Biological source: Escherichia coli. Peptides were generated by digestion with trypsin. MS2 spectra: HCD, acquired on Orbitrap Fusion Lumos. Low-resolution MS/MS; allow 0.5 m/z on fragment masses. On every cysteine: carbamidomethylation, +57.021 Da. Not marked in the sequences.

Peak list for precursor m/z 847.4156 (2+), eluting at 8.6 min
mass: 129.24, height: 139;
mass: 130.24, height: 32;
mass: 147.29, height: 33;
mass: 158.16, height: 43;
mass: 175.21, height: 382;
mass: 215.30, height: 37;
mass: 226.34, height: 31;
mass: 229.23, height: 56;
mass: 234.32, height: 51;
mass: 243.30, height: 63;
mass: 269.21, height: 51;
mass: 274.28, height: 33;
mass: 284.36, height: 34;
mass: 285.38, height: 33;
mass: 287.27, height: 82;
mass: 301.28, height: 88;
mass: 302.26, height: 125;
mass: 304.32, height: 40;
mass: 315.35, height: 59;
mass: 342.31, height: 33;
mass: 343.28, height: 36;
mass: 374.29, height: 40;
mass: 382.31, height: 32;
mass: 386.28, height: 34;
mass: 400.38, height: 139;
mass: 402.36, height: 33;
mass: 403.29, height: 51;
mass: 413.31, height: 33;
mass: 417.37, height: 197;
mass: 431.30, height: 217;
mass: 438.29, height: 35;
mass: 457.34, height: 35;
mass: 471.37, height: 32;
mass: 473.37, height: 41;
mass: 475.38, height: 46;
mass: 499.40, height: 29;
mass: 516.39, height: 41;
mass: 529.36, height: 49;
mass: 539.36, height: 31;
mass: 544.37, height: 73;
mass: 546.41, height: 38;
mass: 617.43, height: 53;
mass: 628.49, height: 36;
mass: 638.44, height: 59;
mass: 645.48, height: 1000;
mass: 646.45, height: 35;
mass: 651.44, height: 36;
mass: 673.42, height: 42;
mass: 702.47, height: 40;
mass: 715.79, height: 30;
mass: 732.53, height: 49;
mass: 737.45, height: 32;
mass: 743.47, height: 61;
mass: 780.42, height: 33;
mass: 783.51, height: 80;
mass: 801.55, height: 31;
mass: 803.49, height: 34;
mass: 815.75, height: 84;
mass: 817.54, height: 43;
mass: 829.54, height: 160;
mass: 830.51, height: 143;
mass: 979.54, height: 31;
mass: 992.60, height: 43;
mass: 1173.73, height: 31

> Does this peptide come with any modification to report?
Yes, the peptide has oxidation on M14.

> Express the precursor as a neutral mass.
Taking the proton mass 1.00728 off the m/z and then multiplying by 2 gives 1692.817 Da.

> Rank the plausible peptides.
AKDAAGHELVYTGM[Oxidation]SK
Estimated confidence: confident

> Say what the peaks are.
y(1) 147.29 | y(2) 234.32 | y(4) 438.29 | y(5) 539.36 | y(6) 702.47 | y(7) 801.55 | b(3) 315.35 | b(4) 386.28 | b(5) 457.34 | b(7) 651.44 | b(8) 780.42 | b(10) 992.60 | y(1)-H2O 129.24 | a(3) 287.27

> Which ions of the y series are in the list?
y1, y2, y4, y5, y6 and y7.